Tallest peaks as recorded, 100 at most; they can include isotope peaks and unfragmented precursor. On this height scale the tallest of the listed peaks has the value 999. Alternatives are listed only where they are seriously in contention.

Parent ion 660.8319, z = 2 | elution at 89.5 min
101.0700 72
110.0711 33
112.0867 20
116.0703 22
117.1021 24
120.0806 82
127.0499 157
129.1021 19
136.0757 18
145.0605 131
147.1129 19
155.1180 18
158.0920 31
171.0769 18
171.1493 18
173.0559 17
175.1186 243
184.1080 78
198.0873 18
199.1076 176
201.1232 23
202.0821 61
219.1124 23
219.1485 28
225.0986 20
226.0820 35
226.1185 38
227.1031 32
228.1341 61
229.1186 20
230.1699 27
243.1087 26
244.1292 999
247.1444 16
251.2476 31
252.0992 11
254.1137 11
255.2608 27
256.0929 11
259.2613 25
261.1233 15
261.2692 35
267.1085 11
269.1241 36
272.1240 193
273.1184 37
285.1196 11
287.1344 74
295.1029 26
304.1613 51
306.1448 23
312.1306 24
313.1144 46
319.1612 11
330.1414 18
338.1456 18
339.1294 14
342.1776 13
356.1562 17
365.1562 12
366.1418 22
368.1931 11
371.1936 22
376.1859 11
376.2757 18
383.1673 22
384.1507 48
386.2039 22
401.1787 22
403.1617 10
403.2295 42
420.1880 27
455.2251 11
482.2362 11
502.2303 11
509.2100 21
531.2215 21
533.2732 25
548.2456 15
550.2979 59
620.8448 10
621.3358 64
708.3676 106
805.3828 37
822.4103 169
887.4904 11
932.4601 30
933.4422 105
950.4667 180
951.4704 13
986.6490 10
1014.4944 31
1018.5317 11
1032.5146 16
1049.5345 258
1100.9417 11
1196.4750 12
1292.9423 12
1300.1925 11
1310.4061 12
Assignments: 175.1186 y_1 | 304.1613 y_2 | 403.2295 y_3 | 550.2979 y_4 | 621.3358 y_5 | 708.3676 y_6 | 822.4103 y_7 | 950.4667 y_8 | 1049.5345 y_9 | 173.0559 b_1 | 272.1240 b_2 | 371.1936 b_3 | 158.0920 y_1-NH3 | 287.1344 y_2-NH3 | 386.2039 y_3-NH3 | 533.2732 y_4-NH3 | 805.3828 y_7-NH3 | 932.4601 y_8-H2O | 933.4422 y_8-NH3 | 1032.5146 y_9-NH3 | 254.1137 b_2-H2O | 145.0605 a_1 | 244.1292 a_2 | 201.1232 internal-VE-CO | 202.0821 internal-NS | 219.1124 internal-AF | 219.1485 internal-FV-CO | 228.1341 internal-VQ | 229.1186 internal-VE | 243.1087 internal-QN | 247.1444 internal-FV | 273.1184 internal-NSA | 306.1448 internal-SAF | 312.1306 internal-QNS-H2O | 330.1414 internal-QNS | 342.1776 internal-VQN | 376.1859 internal-FVE | 401.1787 internal-QNSA | 420.1880 internal-NSAF | 101.0700 imm. Q | 112.0867 imm. R-NH3 | 120.0806 imm. F | 951.4704 y_8 13C
Rank 1: (+57.02)-DVVQNSAFVER
P(correct): 0.75
Other possibilities: D(+57.02)VVQNSAFVER (0.15)
Precursor neutral mass: 1319.649 Da

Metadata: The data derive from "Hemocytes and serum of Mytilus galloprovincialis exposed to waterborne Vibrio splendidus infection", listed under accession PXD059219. The sample is from Mytilus galloprovincialis. Hemolymph pools centrifuged into hemocytes and serum; urea/thiourea/CHAPS lysis, acetone precipitation, TCEP/IAA, trypsin digestion; TMT-10plex labelling (5 control, 5 infected), high-pH reversed-phase fractionation into 8 fractions; nanoLC-MS/MS on LTQ-Orbitrap Elite. Experimental condition: run type: fraction series; material: hemocytes; tmt mix: 5 control and 5 Vibrio splendidus infected pools; fraction: high pH fraction 1. Protease used: trypsin. Instrument | LTQ Orbitrap Elite.